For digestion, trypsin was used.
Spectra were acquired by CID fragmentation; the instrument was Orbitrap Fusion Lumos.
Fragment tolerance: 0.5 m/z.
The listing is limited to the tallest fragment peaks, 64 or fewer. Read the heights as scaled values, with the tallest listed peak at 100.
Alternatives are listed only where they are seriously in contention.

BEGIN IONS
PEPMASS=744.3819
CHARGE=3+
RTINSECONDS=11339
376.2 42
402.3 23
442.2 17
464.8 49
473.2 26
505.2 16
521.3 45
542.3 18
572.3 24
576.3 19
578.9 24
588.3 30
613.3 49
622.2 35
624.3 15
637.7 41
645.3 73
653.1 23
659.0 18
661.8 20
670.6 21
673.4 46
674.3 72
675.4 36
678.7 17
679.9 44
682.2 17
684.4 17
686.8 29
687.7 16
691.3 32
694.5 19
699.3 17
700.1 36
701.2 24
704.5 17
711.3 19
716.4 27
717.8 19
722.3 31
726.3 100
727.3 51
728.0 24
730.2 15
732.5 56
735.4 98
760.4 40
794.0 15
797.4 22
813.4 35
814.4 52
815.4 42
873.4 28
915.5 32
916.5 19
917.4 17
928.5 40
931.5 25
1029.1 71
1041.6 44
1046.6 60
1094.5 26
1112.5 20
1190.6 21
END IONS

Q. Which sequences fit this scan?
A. [TMT6plex]-TAGELNLLDSDLDGDANIR
Estimated probability: 0.99
Runners-up: none close

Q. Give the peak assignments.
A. y6 at 645.3; b18^2+ at 1029.1; b10-H2O^2+ at 613.3; b8 at 1041.6; b11^2+ at 679.9; b7 at 928.5; y7 at 760.4; b14-H2O^2+ or y15-H2O^2+ at 813.4; b10^2+ at 622.2; y17^2+ or b16^2+ at 915.5; y5 at 588.3; y8 at 873.4; y4 at 473.2; b9^2+ at 578.9; y3 or b2 at 402.3; b6-H2O at 797.4; y11 at 1190.6; b13^2+ at 794.0

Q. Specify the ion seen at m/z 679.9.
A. m/z 679.9, ion b11^2+, the first 11 residues (TAGELNLLDSD), charge 2+.

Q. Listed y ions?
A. y4, y5, y6, y7, y8 and y11.